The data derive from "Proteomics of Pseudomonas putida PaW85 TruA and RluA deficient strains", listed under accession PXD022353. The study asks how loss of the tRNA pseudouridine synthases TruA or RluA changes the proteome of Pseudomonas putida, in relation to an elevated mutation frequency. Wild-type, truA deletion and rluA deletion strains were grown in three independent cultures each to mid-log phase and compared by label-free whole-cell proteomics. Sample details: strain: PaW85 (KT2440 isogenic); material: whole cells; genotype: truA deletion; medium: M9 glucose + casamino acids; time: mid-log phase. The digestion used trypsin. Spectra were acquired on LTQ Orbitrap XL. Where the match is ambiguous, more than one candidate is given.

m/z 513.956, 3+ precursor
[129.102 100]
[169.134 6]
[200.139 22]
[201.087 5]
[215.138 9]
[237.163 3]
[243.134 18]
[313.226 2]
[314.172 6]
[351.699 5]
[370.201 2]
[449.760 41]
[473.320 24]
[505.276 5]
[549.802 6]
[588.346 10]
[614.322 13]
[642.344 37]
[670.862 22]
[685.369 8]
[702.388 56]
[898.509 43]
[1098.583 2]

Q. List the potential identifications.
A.
  AKLEAEPVNDGLRK, 99%

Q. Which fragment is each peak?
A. 129.102 [y1-H2O], 200.139 [b2], 201.087 [EA internal], 215.138 [LE-CO internal], 237.163 [y4++], 243.134 [LE internal], 313.226 [b3], 314.172 [LEA internal], 351.699 [y6++], 370.201 [b7++], 449.760 [y8++], 473.320 [y4], 505.276 [y9-H2O++], 549.802 [y10++], 588.346 [y5], 614.322 [y11++], 642.344 [b6], 670.862 [y12++], 685.369 [y6-NH3], 702.388 [y6], 898.509 [y8], 1098.583 [y10]

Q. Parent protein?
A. Imelysin-like domain-containing protein (PP_0913, Q88PD7), residues 271 to 284.